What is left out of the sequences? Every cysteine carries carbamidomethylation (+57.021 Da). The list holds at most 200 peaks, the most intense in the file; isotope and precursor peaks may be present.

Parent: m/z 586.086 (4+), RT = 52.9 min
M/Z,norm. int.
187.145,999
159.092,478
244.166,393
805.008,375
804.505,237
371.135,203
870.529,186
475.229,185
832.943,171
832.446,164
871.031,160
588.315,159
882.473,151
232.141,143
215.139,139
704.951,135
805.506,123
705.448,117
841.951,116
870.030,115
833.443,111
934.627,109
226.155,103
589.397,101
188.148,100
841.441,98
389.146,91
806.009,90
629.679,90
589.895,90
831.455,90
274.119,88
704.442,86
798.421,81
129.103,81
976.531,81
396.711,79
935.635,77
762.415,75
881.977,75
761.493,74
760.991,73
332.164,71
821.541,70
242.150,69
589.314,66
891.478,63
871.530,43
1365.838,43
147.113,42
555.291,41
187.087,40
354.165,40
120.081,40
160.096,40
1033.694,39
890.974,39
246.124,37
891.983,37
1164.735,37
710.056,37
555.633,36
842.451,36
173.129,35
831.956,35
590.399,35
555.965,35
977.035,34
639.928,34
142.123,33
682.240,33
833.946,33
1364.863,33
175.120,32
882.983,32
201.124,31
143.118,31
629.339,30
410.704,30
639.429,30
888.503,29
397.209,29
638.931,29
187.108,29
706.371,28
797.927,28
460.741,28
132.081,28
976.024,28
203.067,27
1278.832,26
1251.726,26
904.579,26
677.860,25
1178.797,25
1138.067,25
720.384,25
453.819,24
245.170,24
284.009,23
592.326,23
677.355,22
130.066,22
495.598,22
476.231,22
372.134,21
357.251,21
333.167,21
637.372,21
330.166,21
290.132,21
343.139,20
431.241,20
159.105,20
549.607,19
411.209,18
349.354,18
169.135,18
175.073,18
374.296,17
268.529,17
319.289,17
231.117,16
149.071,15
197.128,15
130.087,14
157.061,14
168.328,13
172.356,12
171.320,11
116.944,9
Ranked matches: {"TIDSWMSIMVPKRVQVILPK": "very high"}
Modified residues: none | Chemical formula: C107H181N27O27S2 | Calculated monoisotopic mass: 2340.3062 Da | Matched intensity: 51% | From protein: Glia-derived nexin (SERPINE2, P07093) | Organism: Homo sapiens | Neutral mass: 2340.315 Da | Stretches of unproven order: T1-I2, S4-W5, P11-I17
Ion assignments: 129.103 -> y1-H2O, 130.087 -> y1-NH3, 147.113 -> y1, 159.092 -> immonium W, 160.096 -> immonium W isotope, 187.145 -> a2, 188.148 -> a2 isotope, 197.128 -> b2-H2O, 215.139 -> b2, 226.155 -> y2-H2O, 244.166 -> y2, 245.170 -> y2 isotope, 330.166 -> b3, 332.164 -> int(MSI), 333.167 -> int(MSI) isotope, 357.251 -> y3, 371.135 -> int(DSW-H2O), 389.146 -> int(DSW), 589.397 -> y10++, 589.895 -> y10++ isotope, 590.399 -> y10++ 2nd isotope, 638.931 -> y11++, 639.429 -> y11++ isotope, 639.928 -> y11++ 2nd isotope, 704.442 -> y12++, 760.991 -> y13++, 761.493 -> y13++ isotope, 804.505 -> y14++, 805.008 -> y14++ isotope, 805.506 -> y14++ 2nd isotope, 806.009 -> y14++ 3rd isotope, 870.030 -> y15++, 870.529 -> y15++ isotope, 871.031 -> y15++ 2nd isotope, 871.530 -> y15++ 3rd isotope

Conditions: Taxonomy: Homo sapiens. The digesting enzyme was trypsin. The data were collected using HCD fragmentation.